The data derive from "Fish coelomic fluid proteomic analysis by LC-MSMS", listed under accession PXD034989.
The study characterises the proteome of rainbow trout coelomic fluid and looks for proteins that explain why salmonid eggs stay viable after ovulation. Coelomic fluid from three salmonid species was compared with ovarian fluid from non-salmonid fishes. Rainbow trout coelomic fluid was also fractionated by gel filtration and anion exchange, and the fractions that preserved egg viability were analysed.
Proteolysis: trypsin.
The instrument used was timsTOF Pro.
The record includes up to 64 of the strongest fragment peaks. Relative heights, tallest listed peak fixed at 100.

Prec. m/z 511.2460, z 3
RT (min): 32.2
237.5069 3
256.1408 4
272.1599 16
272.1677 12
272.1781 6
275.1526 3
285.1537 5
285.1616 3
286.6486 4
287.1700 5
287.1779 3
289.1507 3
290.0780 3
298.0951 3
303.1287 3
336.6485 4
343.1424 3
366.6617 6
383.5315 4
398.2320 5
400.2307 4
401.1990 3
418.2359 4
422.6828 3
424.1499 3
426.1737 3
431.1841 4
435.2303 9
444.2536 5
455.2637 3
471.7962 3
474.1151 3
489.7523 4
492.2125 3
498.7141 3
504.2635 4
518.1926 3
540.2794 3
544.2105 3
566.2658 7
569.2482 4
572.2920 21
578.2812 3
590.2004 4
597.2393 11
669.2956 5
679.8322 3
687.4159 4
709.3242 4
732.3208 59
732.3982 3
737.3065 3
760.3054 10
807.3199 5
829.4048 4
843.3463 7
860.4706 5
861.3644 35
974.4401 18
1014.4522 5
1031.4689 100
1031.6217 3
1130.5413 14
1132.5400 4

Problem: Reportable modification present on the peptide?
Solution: Yes. The peptide carries the following: carbamidomethylation on C10.

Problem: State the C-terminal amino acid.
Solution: Arginine [R].

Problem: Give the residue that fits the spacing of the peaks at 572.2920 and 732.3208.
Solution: Between the peaks lies a gap of 160.0288, matching cysteine (C) with carbamidomethylation, for which the residue mass is 160.0306.

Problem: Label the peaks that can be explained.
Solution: 272.1677 -> y2; 286.6486 -> y4 2+; 290.0780 -> int. EC(cam); 298.0951 -> int. C(cam)H; 303.1287 -> b4; 366.6617 -> y5 2+; 431.1841 -> y6 2+; 435.2303 -> y3; 540.2794 -> b7-H2O; 572.2920 -> y4; 590.2004 -> int. EC(cam)HY; 732.3208 -> y5; 843.3463 -> y6-H2O; 861.3644 -> y6; 974.4401 -> y7; 1014.4522 -> y8-NH3; 1031.4689 -> y8; 1130.5413 -> y9

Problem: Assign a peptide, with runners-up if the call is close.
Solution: SSGAVVGIEC(cam)HYPR
Assignment confidence: high

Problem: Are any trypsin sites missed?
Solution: None present.

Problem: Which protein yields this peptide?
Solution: Zona pellucida sperm-binding protein 3 (A0A8C1YXL5, Cyprinus carpio), residues 211 to 224 (other genes whose proteins hold it: 2).